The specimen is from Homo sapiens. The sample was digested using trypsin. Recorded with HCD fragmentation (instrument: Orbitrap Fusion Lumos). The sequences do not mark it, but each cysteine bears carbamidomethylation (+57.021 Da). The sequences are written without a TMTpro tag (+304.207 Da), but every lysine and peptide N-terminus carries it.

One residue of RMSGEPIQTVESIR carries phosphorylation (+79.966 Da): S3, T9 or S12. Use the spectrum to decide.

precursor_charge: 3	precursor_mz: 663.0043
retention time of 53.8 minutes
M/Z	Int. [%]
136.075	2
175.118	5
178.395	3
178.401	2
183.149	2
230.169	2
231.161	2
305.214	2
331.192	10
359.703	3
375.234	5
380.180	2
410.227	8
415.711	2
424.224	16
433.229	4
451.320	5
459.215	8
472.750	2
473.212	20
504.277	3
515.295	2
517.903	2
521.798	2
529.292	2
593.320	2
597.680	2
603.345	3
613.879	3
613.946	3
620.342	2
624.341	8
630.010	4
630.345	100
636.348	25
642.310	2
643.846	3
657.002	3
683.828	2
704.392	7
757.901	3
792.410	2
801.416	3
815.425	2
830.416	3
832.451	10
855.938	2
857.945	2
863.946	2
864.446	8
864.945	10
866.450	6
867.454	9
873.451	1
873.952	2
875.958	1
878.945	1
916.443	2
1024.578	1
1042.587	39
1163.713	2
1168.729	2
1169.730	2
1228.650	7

S3 carries the modification: RMS(+79.97)GEPIQTVESIR. The observation of b(5)(2+) at 473.212, y(7) at 832.451 and y(9) at 1042.587 is consistent with S3 and inconsistent with T9. b(5)(2+) at 473.212, y(7) at 832.451 and y(9) at 1042.587 can be explained by S3 but not by S12.

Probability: 0.99
Labelled peaks: 175.118 (y(1)), 231.161 (b(1)(2+)), 305.214 (whole tag), 331.192 (b(3)-H3PO4(2+)), 359.703 (b(4)-H3PO4(2+)), 375.234 (y(3)), 380.180 (b(3)(2+)), 424.224 (b(5)-H3PO4(2+)), 472.750 (b(6)-H3PO4(2+)), 473.212 (b(5)(2+)), 504.277 (y(4)), 521.798 (y(9)(2+)), 529.292 (b(7)-H3PO4(2+)), 593.320 (b(8)-H3PO4(2+)), 603.345 (y(5)), 630.345 (parent-H3PO4(3+)), 642.310 (b(8)(2+)), 643.846 (b(9)-H3PO4(2+)), 657.002 (parent-H2O(3+)), 683.828 (b(9)-H2O(2+)), 704.392 (y(6)), 757.901 (b(11)-H3PO4(2+)), 801.416 (b(12)-H3PO4(2+)), 815.425 (y(7)-NH3), 832.451 (y(7)), 1024.578 (y(9)-H2O), 1042.587 (y(9)), 1228.650 (y(11))